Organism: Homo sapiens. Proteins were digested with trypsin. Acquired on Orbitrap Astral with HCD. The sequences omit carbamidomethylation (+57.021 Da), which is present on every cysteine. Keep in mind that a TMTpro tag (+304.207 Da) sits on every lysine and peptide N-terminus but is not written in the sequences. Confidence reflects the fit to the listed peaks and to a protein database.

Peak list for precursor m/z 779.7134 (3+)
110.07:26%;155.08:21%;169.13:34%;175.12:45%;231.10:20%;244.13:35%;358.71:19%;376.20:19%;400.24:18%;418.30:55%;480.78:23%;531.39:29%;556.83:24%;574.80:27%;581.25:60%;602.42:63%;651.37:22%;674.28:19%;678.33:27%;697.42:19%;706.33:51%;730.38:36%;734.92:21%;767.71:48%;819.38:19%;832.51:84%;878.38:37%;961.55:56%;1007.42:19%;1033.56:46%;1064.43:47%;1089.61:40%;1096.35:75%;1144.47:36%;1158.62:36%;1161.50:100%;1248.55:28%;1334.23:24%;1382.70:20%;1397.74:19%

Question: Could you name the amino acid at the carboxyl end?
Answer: That is arginine (R).

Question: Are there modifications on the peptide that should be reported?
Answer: The answer is no.

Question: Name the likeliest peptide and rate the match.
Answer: {"LLATEEQSPGEGDGNCVTR": "99%"}

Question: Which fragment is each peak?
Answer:
155.08 → int. PG
175.12 → y1
231.10 → int. TE
418.30 → b1
531.39 → b2
581.25 → y11++
602.42 → b3
706.33 → y6
832.51 → b5
878.38 → y8
961.55 → b6
1007.42 → y9
1064.43 → y10
1089.61 → b7
1144.47 → y11-NH3
1158.62 → b8-H2O
1161.50 → y11
1248.55 → y12